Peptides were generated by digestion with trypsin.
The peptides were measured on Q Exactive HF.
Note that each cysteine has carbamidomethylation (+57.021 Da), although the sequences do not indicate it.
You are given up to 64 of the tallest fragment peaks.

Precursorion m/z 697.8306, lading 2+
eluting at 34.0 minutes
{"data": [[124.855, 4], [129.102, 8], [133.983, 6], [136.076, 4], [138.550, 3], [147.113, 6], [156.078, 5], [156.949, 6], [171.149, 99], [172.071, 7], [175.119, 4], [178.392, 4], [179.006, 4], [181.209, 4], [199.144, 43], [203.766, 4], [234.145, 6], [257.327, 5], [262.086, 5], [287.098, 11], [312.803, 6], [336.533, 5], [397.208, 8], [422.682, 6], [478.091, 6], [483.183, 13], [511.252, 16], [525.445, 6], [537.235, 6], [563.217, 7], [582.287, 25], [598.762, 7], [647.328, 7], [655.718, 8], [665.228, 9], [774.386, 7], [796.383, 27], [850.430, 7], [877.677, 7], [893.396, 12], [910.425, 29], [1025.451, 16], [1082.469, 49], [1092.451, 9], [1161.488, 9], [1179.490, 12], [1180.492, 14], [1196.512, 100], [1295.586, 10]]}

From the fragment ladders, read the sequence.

Precursor m/z = 697.8306, charge = 2+, neutral mass = 1393.647 Da.

The y series goes from the C-terminus, and its starting value is water plus a proton (19.018):
y1 147.113: +128.095 = K
y2 234.145: +87.032 = S
y3 397.208: +163.063 = Y
y4 511.252: +114.044 = N
y5 582.287: +71.035 = A
y7 796.383: +214.096 = a gap consistent with D + V
y8 910.425: +114.042 = N
y9 1025.451: +115.026 = D
y10 1082.469: +57.018 = G
y11 1196.512: +114.043 = N
y12 1295.586: +99.074 = V
Final y -> MH+: 99.07 = V

Result: VVNGDN<214.096>ANYSK, incomplete where a mass is shown.

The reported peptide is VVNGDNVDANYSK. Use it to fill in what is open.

214.096 Da is VD, whose residues add up to 214.095.
Peptide mass: 1393.647 Da (calculated).

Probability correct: 0.99
Fragment assignments: {"y11": 1196.51, "a2": 171.15, "y10": 1082.47, "b2": 199.14, "y8": 910.43, "y7": 796.38, "y5": 582.29, "y9": 1025.45, "y4": 511.25, "y11-NH3 13C": 1180.49, "y8-NH3": 893.40, "y11-NH3": 1179.49, "internal NGD": 287.10, "y12": 1295.59, "y1-H2O": 129.10, "y3": 397.21, "internal NG": 172.07, "y11 2+": 598.76, "y2": 234.15, "y1": 147.11, "immonium Y": 136.08}